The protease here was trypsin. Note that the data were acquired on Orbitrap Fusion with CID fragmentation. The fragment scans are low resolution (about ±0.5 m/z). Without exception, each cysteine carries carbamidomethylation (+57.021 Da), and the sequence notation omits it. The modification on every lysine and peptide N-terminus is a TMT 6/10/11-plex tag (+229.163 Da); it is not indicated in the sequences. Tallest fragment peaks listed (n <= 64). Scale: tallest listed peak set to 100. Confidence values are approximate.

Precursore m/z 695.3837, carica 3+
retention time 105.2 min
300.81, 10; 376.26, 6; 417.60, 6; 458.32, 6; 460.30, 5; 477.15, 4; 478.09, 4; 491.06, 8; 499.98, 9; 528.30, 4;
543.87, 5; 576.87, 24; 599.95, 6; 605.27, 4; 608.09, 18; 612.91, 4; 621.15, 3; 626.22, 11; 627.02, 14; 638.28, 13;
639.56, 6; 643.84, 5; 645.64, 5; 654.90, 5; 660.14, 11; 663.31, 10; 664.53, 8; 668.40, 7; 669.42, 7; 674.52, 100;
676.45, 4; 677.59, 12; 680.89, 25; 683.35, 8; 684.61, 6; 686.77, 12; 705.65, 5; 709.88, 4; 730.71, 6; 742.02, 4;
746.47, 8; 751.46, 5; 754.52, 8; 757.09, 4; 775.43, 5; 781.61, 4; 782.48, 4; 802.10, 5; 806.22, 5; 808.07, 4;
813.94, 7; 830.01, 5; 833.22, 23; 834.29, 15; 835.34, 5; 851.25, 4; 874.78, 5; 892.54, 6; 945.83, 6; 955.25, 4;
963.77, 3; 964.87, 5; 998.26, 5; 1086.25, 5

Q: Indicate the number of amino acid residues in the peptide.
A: It contains 17 residues.

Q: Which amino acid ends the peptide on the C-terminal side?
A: Arginine (R).

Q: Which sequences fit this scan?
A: RVDVPTTPGVPMTSLER
Confidence in the match: high, 95%

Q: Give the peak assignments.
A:
- b3++, 300.81
- b7++, 499.98
- y10++, 543.87
- b9++, 576.87
- y5, 605.27
- b10++, 626.22
- b11++, 674.52
- y7, 833.22
- y7 13C, 834.29

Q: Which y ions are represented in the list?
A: y5, y7 and y10.

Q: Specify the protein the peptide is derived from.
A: Semaphorin-6D (SEMA6D, Q8NFY4), residues 944 to 960.

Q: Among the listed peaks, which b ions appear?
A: b3, b7, b9, b10 and b11.